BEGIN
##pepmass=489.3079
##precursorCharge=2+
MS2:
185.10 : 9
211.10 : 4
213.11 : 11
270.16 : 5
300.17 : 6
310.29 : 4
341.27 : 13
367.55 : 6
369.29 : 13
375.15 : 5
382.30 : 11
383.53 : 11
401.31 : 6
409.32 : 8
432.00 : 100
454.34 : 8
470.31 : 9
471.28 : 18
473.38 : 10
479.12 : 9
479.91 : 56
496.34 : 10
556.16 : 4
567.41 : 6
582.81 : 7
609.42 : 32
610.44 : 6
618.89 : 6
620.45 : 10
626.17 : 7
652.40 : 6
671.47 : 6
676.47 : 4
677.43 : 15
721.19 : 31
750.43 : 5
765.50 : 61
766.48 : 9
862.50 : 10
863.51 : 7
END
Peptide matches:
#1 VLGVLEVSR[+6.0201] (0.99)
Calculated mass: 976.6013 Da
Precursor mass error: -0.0 ppm
Share of listed intensity explained: 42%
Bond coverage: 4 of 8
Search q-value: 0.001
Source protein: Integrin-linked kinase-associated serine/threonine phosphatase 2C (ILKAP, Q9H0C8)
Species: Homo sapiens
Ions assigned: 185.10 a2 | 213.11 b2 | 270.16 b3 | 341.27 a4 | 369.29 b4 | 454.34 a5 | 479.91 prec-H2O(2+) | 496.34 y4 | 609.42 y5 | 610.44 y5 13C | 765.50 y7 | 766.48 y7 13C

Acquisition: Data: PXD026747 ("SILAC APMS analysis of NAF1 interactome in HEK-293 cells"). Sample: Homo sapiens. Digest: trypsin. Instrument | LTQ Orbitrap Elite. Fragments were measured at unit resolution, so match them within 0.5 m/z.